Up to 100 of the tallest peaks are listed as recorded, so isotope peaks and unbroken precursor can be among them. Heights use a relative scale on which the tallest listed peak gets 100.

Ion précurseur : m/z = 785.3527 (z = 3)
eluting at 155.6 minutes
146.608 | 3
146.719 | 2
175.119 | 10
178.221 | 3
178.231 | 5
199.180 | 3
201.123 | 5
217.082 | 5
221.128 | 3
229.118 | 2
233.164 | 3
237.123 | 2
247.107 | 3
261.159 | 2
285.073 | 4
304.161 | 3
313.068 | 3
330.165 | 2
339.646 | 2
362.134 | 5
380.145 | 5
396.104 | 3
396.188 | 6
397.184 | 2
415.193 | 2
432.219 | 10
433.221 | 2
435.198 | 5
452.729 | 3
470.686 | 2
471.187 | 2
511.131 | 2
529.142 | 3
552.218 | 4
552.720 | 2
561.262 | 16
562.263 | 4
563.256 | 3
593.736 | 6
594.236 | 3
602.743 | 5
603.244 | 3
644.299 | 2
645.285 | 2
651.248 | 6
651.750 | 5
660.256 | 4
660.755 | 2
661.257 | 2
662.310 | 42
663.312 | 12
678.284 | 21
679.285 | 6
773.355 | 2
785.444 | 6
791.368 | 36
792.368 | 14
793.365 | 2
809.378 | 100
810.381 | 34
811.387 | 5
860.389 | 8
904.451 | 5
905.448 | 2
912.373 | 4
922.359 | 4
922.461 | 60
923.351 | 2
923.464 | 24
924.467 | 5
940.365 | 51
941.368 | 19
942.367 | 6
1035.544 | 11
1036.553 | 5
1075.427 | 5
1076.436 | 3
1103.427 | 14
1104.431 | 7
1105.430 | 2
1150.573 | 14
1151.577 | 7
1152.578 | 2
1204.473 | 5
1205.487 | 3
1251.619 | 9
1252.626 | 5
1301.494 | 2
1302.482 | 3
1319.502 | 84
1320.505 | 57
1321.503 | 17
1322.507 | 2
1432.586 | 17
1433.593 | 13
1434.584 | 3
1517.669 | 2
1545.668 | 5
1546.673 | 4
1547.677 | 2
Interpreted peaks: 175.119 (y1+) | 201.123 (internal-DL-CO) | 217.082 (internal-TD) | 229.118 (internal-DL) | 233.164 (internal-LF-CO) | 261.159 (internal-LF) | 285.073 (internal-C[+45.9877]Y-CO) | 304.161 (y2+) | 313.068 (internal-C[+45.9877]Y) | 330.165 (internal-TDI) | 339.646 (b5++) | 362.134 (internal-YTD-H2O) | 380.145 (internal-YTD) | 396.188 (b6++) | 415.193 (y3-NH3+) | 432.219 (y3+) | 433.221 (y3+ M+1) | 435.198 (b3+) | 452.729 (y7-H2O++) | 470.686 (b7++) | 471.187 (b7++ M+1) | 529.142 (internal-C[+45.9877]YTD) | 552.218 (b8++) | 552.720 (b8++ M+1) | 561.262 (y4+) | 562.263 (y4+ M+1) | 563.256 (b4+) | 593.736 (b9-H2O++) | 594.236 (b9-H2O++ M+1) | 602.743 (b9++) | 603.244 (b9++ M+1) | 644.299 (y5-H2O+) | 645.285 (y5-NH3+) | 651.248 (b10-H2O++) | 651.750 (b10-H2O++ M+1) | 660.256 (b10++) | 660.755 (b10++ M+1) | 661.257 (b10++ M+2) | 662.310 (y5+) | 663.312 (y5+ M+1) | 678.284 (b5+) | 679.285 (b5+ M+1) | 773.355 (b6-H2O+) | 791.368 (b6+) | 792.368 (b6+ M+1) | 793.365 (b6+ M+2) | 809.378 (y6+) | 810.381 (y6+ M+1) | 811.387 (y6+ M+2) | 904.451 (y7-H2O+) | 905.448 (y7-H2O+ M+1) | 912.373 (a7+) | 922.359 (b7-H2O+) | 922.461 (y7+) | 923.464 (y7+ M+1) | 924.467 (y7+ M+2) | 940.365 (b7+) | 941.368 (b7+ M+1) | 942.367 (b7+ M+2) | 1035.544 (y8+) | 1036.553 (y8+ M+1) | 1075.427 (a8+) | 1076.436 (a8+ M+1) | 1103.427 (b8+) | 1104.431 (b8+ M+1) | 1105.430 (b8+ M+2) | 1150.573 (y9+) | 1151.577 (y9+ M+1) | 1152.578 (y9+ M+2) | 1204.473 (b9+) | 1251.619 (y10+) | 1252.626 (y10+ M+1) | 1301.494 (b10-H2O+) | 1302.482 (b10-NH3+) | 1319.502 (b10+) | 1320.505 (b10+ M+1) | 1321.503 (b10+ M+2) | 1322.507 (b10+ M+3) | 1432.586 (b11+) | 1433.593 (b11+ M+1) | 1434.584 (b11+ M+2) | 1517.669 (a12+) | 1545.668 (b12+) | 1546.673 (b12+ M+1) | 1547.677 (b12+ M+2)
Peptide call: RYDQDLC[+45.9877]YTDILFTEQER, probability 99%
Molecular formula: C101H152N26O35S2 | Monoisotopic mass: 2353.0355 Da | Error: +0.3 ppm | Intensity explained: 95% | Backbone bonds with an ion: 15 of 17 | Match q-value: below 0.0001 | Protein match: 116 kDa U5 small nuclear ribonucleoprotein component (Eftud2, O08810) | Residues: 159-176 | Species: Mus musculus | Precursor neutral mass: 2353.036 Da

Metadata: Organism: Mus musculus. Recorded for this sample: strain: TSGFP trophoblast stem cell line; material: trophoblast stem cells; genotype: Tbl1x-3xFlag overexpression; treatment: PD0325901; dose: 3 µM; extract: anti-FLAG co-immunoprecipitation of nuclear extract, on-bead digest; method: Orbitrap Fusion Lumos. Protease used: trypsin. The data were collected using HCD fragmentation.